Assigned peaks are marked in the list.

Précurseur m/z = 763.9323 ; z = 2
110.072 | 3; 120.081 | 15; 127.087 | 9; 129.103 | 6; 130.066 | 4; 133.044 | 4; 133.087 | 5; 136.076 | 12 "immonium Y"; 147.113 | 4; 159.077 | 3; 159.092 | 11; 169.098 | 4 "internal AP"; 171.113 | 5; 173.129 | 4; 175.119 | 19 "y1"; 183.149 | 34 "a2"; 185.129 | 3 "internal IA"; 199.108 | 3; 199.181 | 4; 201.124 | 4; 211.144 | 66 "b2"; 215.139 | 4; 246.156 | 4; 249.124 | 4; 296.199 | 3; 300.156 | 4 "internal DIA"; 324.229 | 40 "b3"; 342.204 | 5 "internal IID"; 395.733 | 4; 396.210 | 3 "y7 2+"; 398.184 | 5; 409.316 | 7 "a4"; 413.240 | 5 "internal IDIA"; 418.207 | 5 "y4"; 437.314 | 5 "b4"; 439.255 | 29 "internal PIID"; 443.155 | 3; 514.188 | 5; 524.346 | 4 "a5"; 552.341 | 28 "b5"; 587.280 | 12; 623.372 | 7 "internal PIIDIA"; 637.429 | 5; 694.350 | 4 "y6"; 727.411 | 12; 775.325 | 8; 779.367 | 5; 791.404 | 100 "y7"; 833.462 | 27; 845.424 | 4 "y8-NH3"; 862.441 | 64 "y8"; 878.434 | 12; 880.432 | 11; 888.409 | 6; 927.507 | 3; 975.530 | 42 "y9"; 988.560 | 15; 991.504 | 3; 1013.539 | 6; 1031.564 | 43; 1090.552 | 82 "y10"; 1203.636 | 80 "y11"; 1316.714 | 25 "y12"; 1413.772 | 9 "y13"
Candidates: {"LPIIDIAPLYGADR": 0.99}
Modified residues: none; Elemental formula: C71H115N17O20; Mass error: -0.3 ppm; Share of listed intensity explained: 71%; Backbone bonds with an ion: 10 of 13; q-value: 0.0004; Precursor neutral mass: 1525.850 Da; Stretches of unproven order: L9-Y10, G11-D13

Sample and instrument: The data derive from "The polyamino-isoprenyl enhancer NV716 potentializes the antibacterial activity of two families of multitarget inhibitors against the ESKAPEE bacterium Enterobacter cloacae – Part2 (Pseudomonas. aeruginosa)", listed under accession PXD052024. Sample source (organism): Pseudomonas aeruginosa BWHPSA046. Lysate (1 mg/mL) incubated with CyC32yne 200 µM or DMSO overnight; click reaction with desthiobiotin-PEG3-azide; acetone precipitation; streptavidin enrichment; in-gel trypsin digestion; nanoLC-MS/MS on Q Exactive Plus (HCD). Sample details: strain: PAO1; material: total cell lysate; extract: streptavidin enrichment of desthiobiotin-clicked proteins. The proteins were cleaved with trypsin. Tandem mass spectra were obtained on Q Exactive Plus. Fragment peaks have been charge-reduced to 1+ wherever their charge could be determined.